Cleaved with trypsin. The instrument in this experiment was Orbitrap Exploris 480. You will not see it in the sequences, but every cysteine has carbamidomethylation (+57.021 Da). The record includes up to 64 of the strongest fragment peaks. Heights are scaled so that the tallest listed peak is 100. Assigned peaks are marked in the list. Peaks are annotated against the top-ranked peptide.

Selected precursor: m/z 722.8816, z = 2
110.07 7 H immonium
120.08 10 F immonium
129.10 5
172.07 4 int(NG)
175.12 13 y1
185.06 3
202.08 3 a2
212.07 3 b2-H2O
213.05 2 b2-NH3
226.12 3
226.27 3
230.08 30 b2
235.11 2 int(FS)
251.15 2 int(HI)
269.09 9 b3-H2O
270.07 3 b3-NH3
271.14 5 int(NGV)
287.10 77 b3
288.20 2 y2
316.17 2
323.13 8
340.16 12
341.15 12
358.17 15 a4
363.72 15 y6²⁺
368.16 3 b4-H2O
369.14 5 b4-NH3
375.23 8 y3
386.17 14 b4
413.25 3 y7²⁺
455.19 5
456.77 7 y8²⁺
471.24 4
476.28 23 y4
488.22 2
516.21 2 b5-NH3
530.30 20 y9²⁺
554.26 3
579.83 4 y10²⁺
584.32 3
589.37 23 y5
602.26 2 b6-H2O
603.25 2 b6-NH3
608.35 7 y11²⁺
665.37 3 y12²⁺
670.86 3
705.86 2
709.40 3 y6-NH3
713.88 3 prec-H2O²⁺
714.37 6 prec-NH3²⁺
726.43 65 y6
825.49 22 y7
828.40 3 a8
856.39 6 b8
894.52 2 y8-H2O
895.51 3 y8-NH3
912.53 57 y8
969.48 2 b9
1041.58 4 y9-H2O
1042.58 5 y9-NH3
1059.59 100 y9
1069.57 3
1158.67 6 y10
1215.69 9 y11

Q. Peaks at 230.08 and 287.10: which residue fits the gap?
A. Observed 57.02, residue mass 57.02, matched to glycine (G).

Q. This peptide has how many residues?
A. Number of residues: 13.

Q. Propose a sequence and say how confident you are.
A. DNGVFSVHITSLR
Est. probability: 0.99

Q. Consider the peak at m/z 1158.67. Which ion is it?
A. Identity of m/z 1158.67: y10 - the last 10 residues (VFSVHITSLR), charge 1+.

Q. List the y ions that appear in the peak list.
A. y1, y2, y3, y4, y5, y6, y7, y8, y9, y10, y11 and y12.

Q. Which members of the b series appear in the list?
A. b2, b3, b4, b8 and b9.